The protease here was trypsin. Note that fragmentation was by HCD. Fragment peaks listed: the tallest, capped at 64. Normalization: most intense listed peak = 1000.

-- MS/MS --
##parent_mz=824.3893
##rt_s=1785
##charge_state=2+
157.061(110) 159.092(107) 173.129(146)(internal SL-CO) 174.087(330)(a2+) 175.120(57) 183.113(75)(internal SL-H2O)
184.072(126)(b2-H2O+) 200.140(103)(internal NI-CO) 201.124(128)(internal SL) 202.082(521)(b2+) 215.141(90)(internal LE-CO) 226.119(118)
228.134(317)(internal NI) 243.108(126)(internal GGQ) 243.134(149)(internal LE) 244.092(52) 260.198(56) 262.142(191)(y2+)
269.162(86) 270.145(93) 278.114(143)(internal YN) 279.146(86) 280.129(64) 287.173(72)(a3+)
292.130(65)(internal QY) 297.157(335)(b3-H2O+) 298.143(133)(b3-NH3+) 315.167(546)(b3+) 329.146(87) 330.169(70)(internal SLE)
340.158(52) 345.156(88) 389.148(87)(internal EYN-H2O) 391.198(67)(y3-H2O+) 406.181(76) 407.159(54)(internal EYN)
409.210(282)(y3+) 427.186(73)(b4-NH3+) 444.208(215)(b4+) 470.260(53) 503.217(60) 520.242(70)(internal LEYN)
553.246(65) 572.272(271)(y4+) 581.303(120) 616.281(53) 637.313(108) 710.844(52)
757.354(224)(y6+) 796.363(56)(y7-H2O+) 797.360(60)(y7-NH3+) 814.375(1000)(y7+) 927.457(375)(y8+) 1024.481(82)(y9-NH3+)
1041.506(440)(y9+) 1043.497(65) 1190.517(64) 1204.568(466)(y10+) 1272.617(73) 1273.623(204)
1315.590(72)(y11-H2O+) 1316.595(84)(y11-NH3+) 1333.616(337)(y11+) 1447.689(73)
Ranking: {"NSLEYNIGGQYFDK": "99%"}
Calculated mass: 1646.7577 Da
Share of listed intensity explained: 79%
Precursor neutral mass: 1646.764 Da
Order not shown by the fragments: N1-S2, G9-Q10, D13-K14